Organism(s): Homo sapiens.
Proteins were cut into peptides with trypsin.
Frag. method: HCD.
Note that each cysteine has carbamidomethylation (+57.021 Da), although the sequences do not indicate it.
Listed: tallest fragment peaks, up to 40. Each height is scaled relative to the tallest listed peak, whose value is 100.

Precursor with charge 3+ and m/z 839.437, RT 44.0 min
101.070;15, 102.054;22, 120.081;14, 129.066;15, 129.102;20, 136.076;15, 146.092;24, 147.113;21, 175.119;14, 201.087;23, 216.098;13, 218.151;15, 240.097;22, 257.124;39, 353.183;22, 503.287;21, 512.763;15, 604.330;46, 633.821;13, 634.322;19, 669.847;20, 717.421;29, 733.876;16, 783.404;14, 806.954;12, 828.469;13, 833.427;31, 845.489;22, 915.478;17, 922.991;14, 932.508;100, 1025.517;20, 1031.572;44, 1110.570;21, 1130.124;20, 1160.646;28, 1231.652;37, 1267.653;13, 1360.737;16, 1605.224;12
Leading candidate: QQIATEKQDLEAEVSQLTGEVAK selected as M+1 (0.90)
Explained intensity: 70%
Bond coverage: 11 of 22
Protein: Protein diaphanous homolog 1 (DIAPH1, O60610)
Position in protein: 528-550
Protein's organism: Homo sapiens
Neutral mass: 2515.289 Da (M+1 peak)
Annotated peaks: 932.508 = y9, 604.330 = y6, 1031.572 = y10, 257.124 = b2, 1231.652 = y12, 833.427 = prec-NH3(3+), 717.421 = y7, 201.087 = int(EA), 240.097 = b2-NH3, 102.054 = E immonium, 353.183 = b3-NH3, 845.489 = y8, 147.113 = y1, 503.287 = y5, 129.102 = y1-H2O, 634.322 = b11-NH3(2+), 915.478 = y9-NH3, 512.763 = b9-H2O(2+), 101.070 = a1, 218.151 = y2, 922.991 = y17(2+), 783.404 = b14-H2O(2+), 216.098 = int(SQ), 633.821 = b11-H2O(2+)